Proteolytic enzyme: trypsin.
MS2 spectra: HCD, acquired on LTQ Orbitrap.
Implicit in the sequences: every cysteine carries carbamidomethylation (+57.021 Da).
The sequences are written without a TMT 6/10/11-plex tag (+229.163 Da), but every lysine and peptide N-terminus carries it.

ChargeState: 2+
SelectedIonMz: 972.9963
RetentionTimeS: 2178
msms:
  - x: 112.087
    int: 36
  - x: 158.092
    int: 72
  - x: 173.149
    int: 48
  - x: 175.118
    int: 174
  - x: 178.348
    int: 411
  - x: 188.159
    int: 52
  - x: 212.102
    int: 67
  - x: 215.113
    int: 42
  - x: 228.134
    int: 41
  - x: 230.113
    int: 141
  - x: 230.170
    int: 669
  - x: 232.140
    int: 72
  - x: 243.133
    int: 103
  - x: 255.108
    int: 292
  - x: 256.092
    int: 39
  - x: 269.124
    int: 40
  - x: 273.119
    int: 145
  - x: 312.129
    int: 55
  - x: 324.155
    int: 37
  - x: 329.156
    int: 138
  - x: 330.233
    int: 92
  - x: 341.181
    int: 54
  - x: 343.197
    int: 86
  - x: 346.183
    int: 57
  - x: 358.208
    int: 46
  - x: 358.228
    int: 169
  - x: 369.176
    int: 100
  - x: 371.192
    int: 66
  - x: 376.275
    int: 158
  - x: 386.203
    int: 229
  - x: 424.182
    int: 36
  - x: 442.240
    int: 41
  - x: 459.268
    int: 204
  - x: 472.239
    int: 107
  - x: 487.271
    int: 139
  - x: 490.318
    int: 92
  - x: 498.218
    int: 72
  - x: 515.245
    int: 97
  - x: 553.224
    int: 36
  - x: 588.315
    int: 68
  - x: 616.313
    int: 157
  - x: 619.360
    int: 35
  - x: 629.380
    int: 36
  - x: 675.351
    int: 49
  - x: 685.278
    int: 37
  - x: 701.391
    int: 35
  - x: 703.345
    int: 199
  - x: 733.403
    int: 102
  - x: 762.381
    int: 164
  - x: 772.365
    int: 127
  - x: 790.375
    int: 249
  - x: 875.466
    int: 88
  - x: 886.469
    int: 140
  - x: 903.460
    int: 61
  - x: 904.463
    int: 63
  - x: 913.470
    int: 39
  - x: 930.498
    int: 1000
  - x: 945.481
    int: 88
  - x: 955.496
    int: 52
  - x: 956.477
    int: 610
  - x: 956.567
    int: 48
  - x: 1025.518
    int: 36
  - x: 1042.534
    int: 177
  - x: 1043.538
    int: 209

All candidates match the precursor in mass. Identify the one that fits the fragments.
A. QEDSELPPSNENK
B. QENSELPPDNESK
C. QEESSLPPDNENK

Choice C (QEESSLPPDNENK). Count of matched b and y ions: 6 for A, 3 for B and 12 for C.

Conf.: 0.99
Ions assigned: 376.275 (y1), 490.318 (y2), 619.360 (y3), 733.403 (y4), 945.481 (y6), 1042.534 (y7), 358.228 (b1), 487.271 (b2), 616.313 (b3), 703.345 (b4), 790.375 (b5), 903.460 (b6), 772.365 (b5-H2O), 330.233 (a1), 588.315 (a3), 675.351 (a4), 762.381 (a5), 875.466 (a6), 424.182 (internal-PPDN), 553.224 (internal-PPDNE), 230.170 (intact tag), 904.463 (b6 isotope), 1043.538 (y7 isotope)